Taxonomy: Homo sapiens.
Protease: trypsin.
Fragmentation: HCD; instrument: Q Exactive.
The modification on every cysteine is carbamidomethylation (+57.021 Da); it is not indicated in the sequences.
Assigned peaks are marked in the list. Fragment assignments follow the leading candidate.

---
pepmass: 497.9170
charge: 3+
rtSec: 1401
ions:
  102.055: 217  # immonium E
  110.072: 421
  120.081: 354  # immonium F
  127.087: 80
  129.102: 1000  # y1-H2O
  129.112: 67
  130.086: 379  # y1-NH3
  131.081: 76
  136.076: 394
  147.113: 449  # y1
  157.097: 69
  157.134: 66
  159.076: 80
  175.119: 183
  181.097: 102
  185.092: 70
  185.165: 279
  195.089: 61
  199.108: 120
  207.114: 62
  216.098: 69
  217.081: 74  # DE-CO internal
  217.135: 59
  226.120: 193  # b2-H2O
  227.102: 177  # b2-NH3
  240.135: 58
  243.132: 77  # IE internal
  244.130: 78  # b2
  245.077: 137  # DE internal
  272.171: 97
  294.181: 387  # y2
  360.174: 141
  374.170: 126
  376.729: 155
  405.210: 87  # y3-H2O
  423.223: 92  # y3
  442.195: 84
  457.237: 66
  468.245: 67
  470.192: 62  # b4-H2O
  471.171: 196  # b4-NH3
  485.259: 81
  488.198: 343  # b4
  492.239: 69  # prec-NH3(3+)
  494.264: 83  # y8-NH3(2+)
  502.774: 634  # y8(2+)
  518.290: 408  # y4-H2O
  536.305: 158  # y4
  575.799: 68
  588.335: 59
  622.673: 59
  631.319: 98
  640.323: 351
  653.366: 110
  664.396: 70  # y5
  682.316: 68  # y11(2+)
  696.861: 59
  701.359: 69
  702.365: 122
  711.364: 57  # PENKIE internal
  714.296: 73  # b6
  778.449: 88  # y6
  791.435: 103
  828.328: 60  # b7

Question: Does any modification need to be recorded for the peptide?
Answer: No modification to report.

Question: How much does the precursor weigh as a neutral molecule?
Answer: Take the m/z, subtract 1.00728, multiply what remains by 3, and you get 1490.729 Da.

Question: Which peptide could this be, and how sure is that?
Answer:
1) KDEDPENKIEFK - confident

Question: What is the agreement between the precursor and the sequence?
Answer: Expected m/z 497.9157; deviation +2.6 ppm.

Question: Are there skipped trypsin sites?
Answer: 2; cleavage was missed after K1 and K8.

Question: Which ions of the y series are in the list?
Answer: y1, y2, y3, y4, y5, y6, y8 and y11.

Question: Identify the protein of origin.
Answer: Protein Red (IK, Q13123), residues 198 to 209.